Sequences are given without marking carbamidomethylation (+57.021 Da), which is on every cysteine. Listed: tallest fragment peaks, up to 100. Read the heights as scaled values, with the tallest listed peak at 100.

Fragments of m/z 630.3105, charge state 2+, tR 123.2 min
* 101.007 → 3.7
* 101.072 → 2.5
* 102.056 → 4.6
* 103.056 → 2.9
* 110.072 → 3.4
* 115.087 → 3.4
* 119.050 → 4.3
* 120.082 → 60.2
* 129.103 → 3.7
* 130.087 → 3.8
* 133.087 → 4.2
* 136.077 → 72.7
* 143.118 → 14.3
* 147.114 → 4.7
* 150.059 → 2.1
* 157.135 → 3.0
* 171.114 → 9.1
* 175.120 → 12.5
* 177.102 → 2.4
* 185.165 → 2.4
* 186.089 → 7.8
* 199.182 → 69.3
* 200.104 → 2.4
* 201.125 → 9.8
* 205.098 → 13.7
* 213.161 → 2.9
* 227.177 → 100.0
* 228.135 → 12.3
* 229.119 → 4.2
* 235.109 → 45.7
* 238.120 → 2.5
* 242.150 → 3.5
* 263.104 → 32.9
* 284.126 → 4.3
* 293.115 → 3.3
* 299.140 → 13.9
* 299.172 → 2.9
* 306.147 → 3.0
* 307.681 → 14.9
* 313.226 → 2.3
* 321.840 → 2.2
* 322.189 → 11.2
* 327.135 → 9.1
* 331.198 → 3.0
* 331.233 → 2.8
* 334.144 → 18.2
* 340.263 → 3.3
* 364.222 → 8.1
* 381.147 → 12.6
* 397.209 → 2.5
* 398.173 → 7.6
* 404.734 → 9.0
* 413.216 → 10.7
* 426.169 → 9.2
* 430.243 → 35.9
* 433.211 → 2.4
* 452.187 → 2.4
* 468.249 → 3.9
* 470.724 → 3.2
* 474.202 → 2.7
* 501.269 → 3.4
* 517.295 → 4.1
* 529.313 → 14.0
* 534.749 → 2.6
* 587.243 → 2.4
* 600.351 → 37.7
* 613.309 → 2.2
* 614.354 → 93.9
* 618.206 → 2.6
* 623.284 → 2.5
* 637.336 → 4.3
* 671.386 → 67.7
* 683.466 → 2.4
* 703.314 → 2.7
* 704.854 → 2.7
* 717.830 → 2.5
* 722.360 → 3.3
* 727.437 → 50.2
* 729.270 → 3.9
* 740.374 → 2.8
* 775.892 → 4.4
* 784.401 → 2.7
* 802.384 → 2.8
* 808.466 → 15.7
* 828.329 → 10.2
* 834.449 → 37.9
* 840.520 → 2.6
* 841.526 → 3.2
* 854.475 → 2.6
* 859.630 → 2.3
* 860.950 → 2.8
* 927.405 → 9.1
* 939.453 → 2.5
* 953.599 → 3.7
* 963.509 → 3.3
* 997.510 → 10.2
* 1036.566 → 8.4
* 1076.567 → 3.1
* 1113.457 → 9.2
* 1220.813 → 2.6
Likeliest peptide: N[Deamidated]FYYAAVPSAR
Probability: 99%
PTMs: deamidation on N1
Theoretical neutral mass: 1258.5982 Da
Intensity explained: 39%
Bonds covered: 7 of 10
Protein: Polypeptide N-acetylgalactosaminyltransferase 2 (GALNT2, Q10471)
Location: 394-404
Organism: Homo sapiens
Stretches of unproven order: N1-F2, P8-A10
What each peak is:
120.082	imm. F
136.077	imm. Y
175.120	y_1
235.109	a_2
242.150	AAV internal
263.104	b_2
306.147	YAA internal
398.173	a_3
413.216	y_4-NH3
426.169	b_3
430.243	y_4
474.202	FYY internal
529.313	y_5
600.351	y_6
671.386	y_7
834.449	y_8
997.510	y_9

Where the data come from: organism=Homo sapiens. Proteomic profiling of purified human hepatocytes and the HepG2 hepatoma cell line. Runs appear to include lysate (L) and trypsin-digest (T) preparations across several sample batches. Cleavage enzyme: trypsin. Fragmentation: HCD.